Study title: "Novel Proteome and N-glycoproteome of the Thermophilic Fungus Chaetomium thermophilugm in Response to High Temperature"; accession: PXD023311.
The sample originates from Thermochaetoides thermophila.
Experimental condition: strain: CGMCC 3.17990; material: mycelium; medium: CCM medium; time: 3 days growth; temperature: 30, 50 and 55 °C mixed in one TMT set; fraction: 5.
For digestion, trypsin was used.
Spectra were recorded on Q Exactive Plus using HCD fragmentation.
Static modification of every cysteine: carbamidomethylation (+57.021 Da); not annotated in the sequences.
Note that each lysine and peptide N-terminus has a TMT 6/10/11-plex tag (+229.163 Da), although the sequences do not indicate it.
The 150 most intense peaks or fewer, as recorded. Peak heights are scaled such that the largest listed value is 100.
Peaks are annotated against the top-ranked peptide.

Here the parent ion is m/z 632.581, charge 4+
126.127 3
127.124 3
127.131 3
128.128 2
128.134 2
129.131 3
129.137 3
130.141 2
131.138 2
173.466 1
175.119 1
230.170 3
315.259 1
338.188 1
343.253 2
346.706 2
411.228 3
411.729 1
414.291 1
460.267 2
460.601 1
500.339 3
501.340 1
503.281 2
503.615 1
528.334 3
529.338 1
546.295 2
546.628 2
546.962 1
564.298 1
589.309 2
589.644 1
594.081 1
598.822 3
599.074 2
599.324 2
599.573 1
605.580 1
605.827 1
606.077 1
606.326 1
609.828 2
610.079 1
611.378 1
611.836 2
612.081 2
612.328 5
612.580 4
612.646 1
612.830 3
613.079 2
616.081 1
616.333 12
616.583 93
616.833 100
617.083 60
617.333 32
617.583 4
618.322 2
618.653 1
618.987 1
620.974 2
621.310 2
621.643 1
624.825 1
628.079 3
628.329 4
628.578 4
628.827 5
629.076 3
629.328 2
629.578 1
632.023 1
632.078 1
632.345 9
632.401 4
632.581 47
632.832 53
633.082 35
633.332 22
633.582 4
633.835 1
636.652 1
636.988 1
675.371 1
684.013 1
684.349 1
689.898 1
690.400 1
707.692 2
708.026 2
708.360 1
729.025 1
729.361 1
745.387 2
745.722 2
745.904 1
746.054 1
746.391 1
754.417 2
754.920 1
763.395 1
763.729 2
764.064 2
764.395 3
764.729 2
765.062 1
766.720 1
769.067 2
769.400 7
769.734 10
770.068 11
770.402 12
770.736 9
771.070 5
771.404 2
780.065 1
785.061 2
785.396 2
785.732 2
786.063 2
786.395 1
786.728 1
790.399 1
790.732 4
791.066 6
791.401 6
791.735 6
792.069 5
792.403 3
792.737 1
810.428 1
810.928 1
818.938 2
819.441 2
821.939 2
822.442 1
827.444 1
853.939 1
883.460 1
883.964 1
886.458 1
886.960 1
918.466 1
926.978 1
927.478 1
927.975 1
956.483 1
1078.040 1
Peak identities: 175.119 [y1+], 346.706 [y3++], 411.228 [y4++], 689.898 [y7++], 460.267 [y7+++], 754.417 [y8++], 503.281 [y8+++], 818.938 [y9++], 546.295 [y9+++], 883.460 [y10++], 589.309 [y10+++], 926.978 [y11++], 618.322 [y11+++], 729.025 [y14+++], 343.253 [b1+], 414.291 [b2+], 528.334 [b3+], 675.371 [b4+], 853.939 [b11++], 918.466 [b12++], 745.904 [y8-NH3++], 810.428 [y9-NH3++], 827.444 [b6-CH4SO+], 956.483 [b7-CH4SO+], 315.259 [a1+], 500.339 [a3+], 616.583 [precursor-CH4SO++++], 628.079 [precursor-H2O++++], 628.329 [precursor-NH3++++], 632.581 [precursor++++], 230.170 [cleaved tag], 126.127 [tag reporter], 127.124 [tag reporter], 127.131 [tag reporter], 128.128 [tag reporter], 128.134 [tag reporter], 129.131 [tag reporter], 129.137 [tag reporter], 130.141 [tag reporter], 131.138 [tag reporter], 411.729 [y4++ isotope], 460.601 [y7+++ isotope], 501.340 [a3+ isotope], 503.615 [y8+++ isotope], 529.338 [b3+ isotope], 546.628 [y9+++ isotope], 546.962 [y9+++ 2nd isotope], 589.644 [y10+++ isotope], 616.833 [precursor-CH4SO++++ isotope], 617.083 [precursor-CH4SO++++ 2nd isotope], 617.333 [precursor-CH4SO++++ 3rd isotope], 618.653 [y11+++ isotope], 618.987 [y11+++ 2nd isotope], 628.578 [precursor-NH3++++ isotope], 628.827 [precursor-NH3++++ 2nd isotope], 629.076 [precursor-NH3++++ 3rd isotope], 632.832 [precursor++++ isotope], 633.082 [precursor++++ 2nd isotope], 633.332 [precursor++++ 3rd isotope], 690.400 [y7++ isotope], 729.361 [y14+++ isotope], 754.920 [y8++ isotope], 810.928 [y9-NH3++ isotope], 819.441 [y9++ isotope], 883.964 [y10++ isotope], 927.478 [y11++ isotope], 927.975 [y11++ 2nd isotope]
Top hit: LANM(+15.99)SEEEAKEECKR [90%]
Mods: oxidation on M4 | Molecular formula: C96[13C]12H182N25[15N]3O36S2 | Explained intensity: 72% | Cleavages seen: 11 of 14 | Organism: Chaetomium thermophilum | Neutral mass: 2526.295 Da | Residues the ladder does not order: A9-E11, C13-K14